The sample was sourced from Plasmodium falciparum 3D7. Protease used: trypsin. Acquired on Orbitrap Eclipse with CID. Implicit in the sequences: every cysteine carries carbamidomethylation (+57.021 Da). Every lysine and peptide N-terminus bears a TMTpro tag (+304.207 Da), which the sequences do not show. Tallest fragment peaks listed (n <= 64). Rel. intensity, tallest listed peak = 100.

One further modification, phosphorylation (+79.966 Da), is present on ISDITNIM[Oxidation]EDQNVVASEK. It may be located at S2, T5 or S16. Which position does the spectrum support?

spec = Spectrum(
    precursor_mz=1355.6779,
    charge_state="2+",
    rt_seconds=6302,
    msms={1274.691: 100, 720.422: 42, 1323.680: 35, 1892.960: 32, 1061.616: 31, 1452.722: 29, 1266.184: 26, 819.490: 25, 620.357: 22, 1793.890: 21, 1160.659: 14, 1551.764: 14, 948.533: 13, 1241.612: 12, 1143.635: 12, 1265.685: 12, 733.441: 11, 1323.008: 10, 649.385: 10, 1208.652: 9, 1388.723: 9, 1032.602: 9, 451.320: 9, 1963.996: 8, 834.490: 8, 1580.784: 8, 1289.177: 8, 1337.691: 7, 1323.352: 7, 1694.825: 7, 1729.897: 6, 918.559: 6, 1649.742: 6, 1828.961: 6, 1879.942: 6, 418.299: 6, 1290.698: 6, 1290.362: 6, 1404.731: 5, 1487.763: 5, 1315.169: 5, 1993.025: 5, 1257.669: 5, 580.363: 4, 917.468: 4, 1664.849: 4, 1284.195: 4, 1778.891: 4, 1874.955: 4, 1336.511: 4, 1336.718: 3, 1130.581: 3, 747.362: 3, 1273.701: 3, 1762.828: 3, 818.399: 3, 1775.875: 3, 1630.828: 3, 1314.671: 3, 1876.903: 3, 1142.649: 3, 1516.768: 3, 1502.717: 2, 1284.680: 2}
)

With the modification on S16 there is a fit to b7 at 1061.616, b10 at 1452.722 and b14 at 1892.960; with it on T5 there is not. The evidence from b7 at 1061.616, b10 at 1452.722 and b14 at 1892.960 fits S16 and not S2. The location is S16: ISDITNIM[Oxidation]EDQNVVAS[Phospho]EK.

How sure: 99%
Peak labels: 418.299 (b1) | 451.320 (y1) | 580.363 (y2) | 620.357 (b3) | 649.385 (y3-98) | 720.422 (y4-98) | 733.441 (b4) | 747.362 (y3) | 818.399 (y4) | 819.490 (y5-98) | 834.490 (b5) | 917.468 (y5) | 918.559 (y6-98) | 948.533 (b6) | 1032.602 (y7-98) | 1061.616 (b7) | 1130.581 (y7) | 1160.659 (y8-98) | 1208.652 (b8) | 1241.612 (y8-17) | 1273.701 (b9-64) | 1323.680 (precursor-64(2+)) | 1337.691 (b9) | 1388.723 (b10-64) | 1404.731 (y10-98) | 1452.722 (b10) | 1502.717 (y10) | 1551.764 (y11-98) | 1580.784 (b11) | 1630.828 (b12-64) | 1649.742 (y11) | 1664.849 (y12-98) | 1694.825 (b12) | 1729.897 (b13-64) | 1762.828 (y12) | 1775.875 (b13-18) | 1778.891 (y13-98) | 1793.890 (b13) | 1828.961 (b14-64) | 1874.955 (b14-18) | 1879.942 (y14-98) | 1892.960 (b14) | 1963.996 (b15) | 1993.025 (y15-98)